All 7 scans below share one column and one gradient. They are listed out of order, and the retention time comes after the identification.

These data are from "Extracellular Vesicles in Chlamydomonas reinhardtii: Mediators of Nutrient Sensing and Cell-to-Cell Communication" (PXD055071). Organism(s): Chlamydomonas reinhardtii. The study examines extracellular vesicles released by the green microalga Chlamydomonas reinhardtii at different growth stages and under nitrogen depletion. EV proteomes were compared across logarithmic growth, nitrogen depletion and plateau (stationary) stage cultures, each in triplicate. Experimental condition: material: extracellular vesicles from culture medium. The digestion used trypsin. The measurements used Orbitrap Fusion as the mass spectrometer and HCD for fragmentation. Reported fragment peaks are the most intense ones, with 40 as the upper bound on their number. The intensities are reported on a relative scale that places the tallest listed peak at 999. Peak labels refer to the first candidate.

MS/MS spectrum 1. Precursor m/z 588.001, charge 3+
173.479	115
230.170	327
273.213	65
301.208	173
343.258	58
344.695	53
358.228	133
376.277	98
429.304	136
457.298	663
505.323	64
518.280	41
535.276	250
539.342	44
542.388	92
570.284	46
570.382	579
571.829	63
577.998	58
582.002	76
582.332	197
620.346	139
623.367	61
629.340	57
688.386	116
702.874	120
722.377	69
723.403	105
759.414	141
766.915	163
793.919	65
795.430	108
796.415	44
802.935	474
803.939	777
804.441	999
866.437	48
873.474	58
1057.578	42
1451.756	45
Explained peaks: 230.170: tag ion; 582.332: prec-NH3 3+; 759.414: b6; 620.346: y3; 688.386: b5; 723.403: y11 2+; 376.277: y1; 582.002: prec-H2O 3+; 505.323: y2; 571.829: b9 2+; 873.474: b7; 629.340: b10 2+; 1057.578: y7-NH3; 518.280: b3
Peptide matches:
1. (+229.16)-SSNAVANLRDEK(+229.16): confident, 99%
Recorded at 13.3 min

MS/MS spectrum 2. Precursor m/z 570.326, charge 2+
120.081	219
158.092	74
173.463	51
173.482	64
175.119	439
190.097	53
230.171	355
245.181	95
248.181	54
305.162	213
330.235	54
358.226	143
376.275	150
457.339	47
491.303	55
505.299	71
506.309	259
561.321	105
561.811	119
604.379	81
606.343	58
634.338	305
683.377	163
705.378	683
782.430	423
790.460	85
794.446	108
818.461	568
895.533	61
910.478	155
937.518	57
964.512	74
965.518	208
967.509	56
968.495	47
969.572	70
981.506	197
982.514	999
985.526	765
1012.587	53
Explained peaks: 705.378: b4; 818.461: b5; 175.119: y1; 782.430: y6; 230.171: tag ion; 634.338: b3; 506.309: y4; 120.081: imm(F); 305.162: y2-NH3; 965.518: b6; 358.226: b1; 561.811: prec-NH3 2+; 561.321: prec-H2O 2+; 158.092: y1-NH3; 505.299: b2; 606.343: a3; 330.235: a1
Peptide matches:
1. (+229.16)-QFEAIFR: confident, 99%
Recorded at 25.4 min

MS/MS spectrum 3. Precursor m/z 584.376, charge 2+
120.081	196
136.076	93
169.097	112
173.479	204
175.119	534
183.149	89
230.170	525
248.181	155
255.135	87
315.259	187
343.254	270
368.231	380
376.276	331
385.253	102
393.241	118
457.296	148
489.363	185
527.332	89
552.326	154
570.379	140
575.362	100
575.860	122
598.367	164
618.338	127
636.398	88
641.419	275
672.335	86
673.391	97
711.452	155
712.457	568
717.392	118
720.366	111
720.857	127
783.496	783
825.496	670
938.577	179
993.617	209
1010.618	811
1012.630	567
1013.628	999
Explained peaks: 783.496: b6; 825.496: y8; 712.457: b5; 175.119: y1; 230.170: tag ion; 368.231: y3-NH3; 641.419: b4; 343.254: b1; 993.617: b8; 315.259: a1; 598.367: y6; 711.452: y7; 457.296: b2; 570.379: b3; 575.860: prec-NH3 2+; 169.097: int. AP; 385.253: y3; 575.362: prec-H2O 2+; 527.332: y5
Peptide matches:
1. (+229.16)-INLAAAPIR: confident, 99%
Recorded at 23.2 min

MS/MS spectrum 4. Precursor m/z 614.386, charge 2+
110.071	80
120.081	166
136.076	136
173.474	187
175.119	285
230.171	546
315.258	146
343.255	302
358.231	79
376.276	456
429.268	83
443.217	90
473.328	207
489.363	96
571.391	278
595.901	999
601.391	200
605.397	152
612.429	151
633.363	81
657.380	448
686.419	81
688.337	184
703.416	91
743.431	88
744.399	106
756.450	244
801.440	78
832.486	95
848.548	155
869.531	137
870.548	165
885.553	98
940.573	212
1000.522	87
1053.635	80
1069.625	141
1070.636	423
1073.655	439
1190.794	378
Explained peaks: 230.171: tag ion; 657.380: b4; 175.119: y1; 571.391: y5; 756.450: b5; 940.573: b7; 870.548: y8; 869.531: b6; 429.268: b2; 686.419: y6; 1053.635: b8; 358.231: b1
Peptide matches:
1. (+229.16)-QALDVLALR: confident, 99%
Recorded at 27.6 min

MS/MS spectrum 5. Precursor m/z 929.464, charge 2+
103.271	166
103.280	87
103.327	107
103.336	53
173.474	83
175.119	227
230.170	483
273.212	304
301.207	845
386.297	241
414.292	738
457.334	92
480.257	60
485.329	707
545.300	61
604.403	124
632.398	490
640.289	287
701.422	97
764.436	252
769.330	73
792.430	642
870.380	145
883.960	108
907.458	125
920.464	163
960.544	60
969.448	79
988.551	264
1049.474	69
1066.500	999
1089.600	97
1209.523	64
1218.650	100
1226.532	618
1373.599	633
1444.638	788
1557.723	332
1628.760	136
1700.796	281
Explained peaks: 1066.500: y9; 301.207: b1; 1444.638: y12; 414.292: b2; 485.329: b3; 792.430: b5; 1373.599: y11; 1226.532: y10; 632.398: b4; 230.170: tag ion; 1557.723: y13; 273.212: a1; 640.289: y5; 988.551: b7; 764.436: a5; 386.297: a2; 175.119: y1; 920.464: prec-H2O 2+; 870.380: y7; 604.403: a4; 1218.650: b9; 1089.600: b8; 457.334: a3; 969.448: y8; 769.330: y6; 1049.474: y9-NH3; 480.257: y4
Peptide matches:
1. (+229.16)-AIAFC(+57.02)PVTEC(+57.02)SFAR: confident, 99%
Recorded at 27.2 min

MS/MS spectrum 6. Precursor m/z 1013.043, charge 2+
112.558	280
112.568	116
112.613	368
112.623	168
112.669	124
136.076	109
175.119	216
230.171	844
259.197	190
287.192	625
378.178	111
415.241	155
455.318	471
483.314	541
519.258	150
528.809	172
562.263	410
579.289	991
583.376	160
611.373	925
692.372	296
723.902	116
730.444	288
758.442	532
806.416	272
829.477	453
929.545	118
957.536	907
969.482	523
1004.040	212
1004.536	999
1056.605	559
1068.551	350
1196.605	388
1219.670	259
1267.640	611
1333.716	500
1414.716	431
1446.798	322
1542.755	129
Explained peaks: 1004.536: prec-NH3 2+; 579.289: y5; 611.373: b4; 957.536: b7; 230.171: tag ion; 287.192: b1; 1267.640: y11; 1056.605: b8; 483.314: b3; 758.442: b5; 969.482: y8; 1333.716: b10; 455.318: a3; 829.477: b6; 1414.716: y12; 562.263: y5-NH3; 1196.605: y10; 1068.551: y9; 1446.798: b11; 692.372: y6; 730.444: a5; 806.416: y7; 1219.670: b9; 175.119: y1; 1004.040: prec-H2O 2+; 259.197: a1; 583.376: a4; 929.545: a7; 378.178: y3-NH3; 136.076: imm(Y)
Peptide matches:
1. (+229.16)-GPVQFAQVYNLPSYGR: confident, 99%
Recorded at 29.1 min

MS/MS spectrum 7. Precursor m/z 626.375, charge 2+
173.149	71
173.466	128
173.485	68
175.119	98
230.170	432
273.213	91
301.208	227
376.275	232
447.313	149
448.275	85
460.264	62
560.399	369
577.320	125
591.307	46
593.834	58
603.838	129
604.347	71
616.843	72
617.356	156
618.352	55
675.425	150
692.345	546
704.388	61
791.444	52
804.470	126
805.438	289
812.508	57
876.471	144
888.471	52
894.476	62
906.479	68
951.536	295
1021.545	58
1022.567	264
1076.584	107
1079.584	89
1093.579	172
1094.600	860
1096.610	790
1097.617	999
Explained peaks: 692.345: b4; 230.170: tag ion; 560.399: y3; 951.536: y6; 805.438: b5; 376.275: y1; 301.208: b1; 675.425: y4; 447.313: y2; 876.471: b6; 804.470: y5; 577.320: b3; 273.213: a1; 448.275: b2
Peptide matches:
1. (+229.16)-AFEDIAK(+229.16): confident, 99%
Recorded at 21.0 min